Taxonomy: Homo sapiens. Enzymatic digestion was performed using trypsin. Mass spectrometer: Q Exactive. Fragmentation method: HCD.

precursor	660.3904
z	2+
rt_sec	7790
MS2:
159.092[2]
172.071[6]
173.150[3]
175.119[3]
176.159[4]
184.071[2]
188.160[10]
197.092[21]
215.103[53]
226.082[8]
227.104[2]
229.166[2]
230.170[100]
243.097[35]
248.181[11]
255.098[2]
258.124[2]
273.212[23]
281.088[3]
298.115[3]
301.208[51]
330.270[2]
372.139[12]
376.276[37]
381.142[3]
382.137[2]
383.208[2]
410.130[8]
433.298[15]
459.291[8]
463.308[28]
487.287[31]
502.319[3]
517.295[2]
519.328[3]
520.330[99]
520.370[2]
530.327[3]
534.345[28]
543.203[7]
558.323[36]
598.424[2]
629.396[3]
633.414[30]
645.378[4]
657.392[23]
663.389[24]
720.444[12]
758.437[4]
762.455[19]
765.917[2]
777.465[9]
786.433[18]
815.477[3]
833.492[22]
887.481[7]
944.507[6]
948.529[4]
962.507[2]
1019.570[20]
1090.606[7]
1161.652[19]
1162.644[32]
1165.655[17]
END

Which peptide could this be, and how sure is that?
(+229.16)-AWAVETGK(+229.16)
Probability: 0.99

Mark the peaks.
{"tag ion": 230.170, "b1": 301.208, "y1": 376.276, "b3": 558.323, "b2": 487.287, "y3": 534.345, "y4": 663.389, "a1": 273.212, "b4": 657.392, "y6": 833.492, "y7": 1019.570, "y5": 762.455, "b5": 786.433, "y2": 433.298, "a2": 459.291, "b6": 887.481, "b7": 944.507, "y4-H2O": 645.378, "a5": 758.437, "a3": 530.327, "a4": 629.396, "y6-H2O": 815.477, "imm. W": 159.092}